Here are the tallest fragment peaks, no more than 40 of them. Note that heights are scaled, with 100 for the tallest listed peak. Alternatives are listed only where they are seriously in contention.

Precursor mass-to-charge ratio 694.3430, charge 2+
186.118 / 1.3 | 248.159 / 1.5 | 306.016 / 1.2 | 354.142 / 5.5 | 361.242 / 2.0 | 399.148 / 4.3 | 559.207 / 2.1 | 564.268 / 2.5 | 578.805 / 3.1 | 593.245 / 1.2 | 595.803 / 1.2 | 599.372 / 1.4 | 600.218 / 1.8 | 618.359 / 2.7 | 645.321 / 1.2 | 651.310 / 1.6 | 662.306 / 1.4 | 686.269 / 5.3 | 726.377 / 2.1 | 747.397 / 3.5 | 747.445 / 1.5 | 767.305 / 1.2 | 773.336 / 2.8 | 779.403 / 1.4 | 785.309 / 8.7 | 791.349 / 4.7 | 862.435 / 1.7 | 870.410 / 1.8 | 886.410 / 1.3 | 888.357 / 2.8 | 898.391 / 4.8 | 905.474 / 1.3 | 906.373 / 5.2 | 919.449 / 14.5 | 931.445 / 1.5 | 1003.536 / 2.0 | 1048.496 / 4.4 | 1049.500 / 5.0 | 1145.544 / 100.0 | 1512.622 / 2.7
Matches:
  EIPEGDEWALTK (99%)
Annotation: {"y2": 248.16, "y3": 361.24, "y5": 618.36, "y6": 747.40, "y7": 862.44, "y8": 919.45, "y9": 1048.50, "y10": 1145.54, "y10-H2O++": 564.27, "int(PEGD)": 399.15, "y9 isotope": 1049.50}

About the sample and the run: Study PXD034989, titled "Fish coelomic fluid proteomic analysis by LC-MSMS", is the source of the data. Protease for the digest: trypsin. Analysis was carried out on timsTOF Pro.